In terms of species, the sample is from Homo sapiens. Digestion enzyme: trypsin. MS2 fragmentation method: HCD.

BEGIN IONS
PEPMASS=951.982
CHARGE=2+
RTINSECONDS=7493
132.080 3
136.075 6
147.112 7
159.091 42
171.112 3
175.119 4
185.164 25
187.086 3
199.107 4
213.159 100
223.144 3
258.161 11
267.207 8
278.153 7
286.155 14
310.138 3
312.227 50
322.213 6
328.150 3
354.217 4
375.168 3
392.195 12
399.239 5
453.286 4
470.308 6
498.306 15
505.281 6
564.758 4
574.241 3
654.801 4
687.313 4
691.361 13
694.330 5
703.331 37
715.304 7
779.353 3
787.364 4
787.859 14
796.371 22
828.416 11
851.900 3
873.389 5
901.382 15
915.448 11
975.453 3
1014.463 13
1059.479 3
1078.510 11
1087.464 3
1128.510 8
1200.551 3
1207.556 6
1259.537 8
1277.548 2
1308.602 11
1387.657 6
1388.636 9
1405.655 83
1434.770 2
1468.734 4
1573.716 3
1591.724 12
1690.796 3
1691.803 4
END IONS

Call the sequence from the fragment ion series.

Given a precursor m/z of 951.982 and a charge of 2+, the neutral mass equals 1901.949 Da.

y series (read from the C-terminus; start 19.018, water plus a proton):
y1 147.112: +128.094 = K
y2 278.153: +131.041 = M
y3 392.195: +114.042 = N
y4 505.281: +113.086 = L/I
y5 691.361: +186.080 = W
y6 828.416: +137.055 = H
y7 915.448: +87.032 = S
y8 1078.510: +163.062 = Y
y9 1207.556: +129.046 = E
y10 1308.602: +101.046 = T
y11 1405.655: +97.053 = P
y12 1591.724: +186.069 = W
y13 1690.796: +99.072 = V
Intact peptide (MH+) less the final y ion: 212.16 = a gap that could be L/I + V

Starting from a proton (1.007), the b series reads from the N-terminus:
b2 213.159: +212.152 = a gap that could be L/I + V
b3 312.227: +99.068 = V
b4 498.306: +186.079 = W

Reading, N- to C-terminus: <212.152>VWPTEYSHWLNMK (unresolved stretches are given as masses). Read L as L or I.

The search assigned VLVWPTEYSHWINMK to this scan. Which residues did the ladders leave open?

VL accounts for the 212.152 gap (calc. 212.152).
Its calculated mass is 1901.950 Da, and the precursor gives 1901.949.

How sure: 0.99
Interpreted peaks: imm. Y = 136.075; y1 = 147.112; imm. W = 159.091; int(PT-CO) = 171.112; a2 = 185.164; int(PT) = 199.107; b2 = 213.159; int(VW-CO) = 258.161; y2 = 278.153; int(VW) = 286.155; int(PTE-H2O) = 310.138; b3 = 312.227; int(PTE) = 328.150; y3-NH3 = 375.168; y3 = 392.195; int(LVW) = 399.239; a4 = 470.308; b4 = 498.306; y4 = 505.281; int(YSHW) = 574.241; y10(2+) = 654.801; y5 = 691.361; y11-H2O(2+) = 694.330; y11(2+) = 703.331; int(PTEYSH) = 715.304; y12-H2O(2+) = 787.364; y12-NH3(2+) = 787.859; y12(2+) = 796.371; y6 = 828.416; y7 = 915.448; y8 = 1078.510; y9 = 1207.556; y10 = 1308.602; y11-NH3 = 1388.636; y11 = 1405.655; y12-H2O = 1573.716; y12 = 1591.724; y13 = 1690.796; y13+i = 1691.803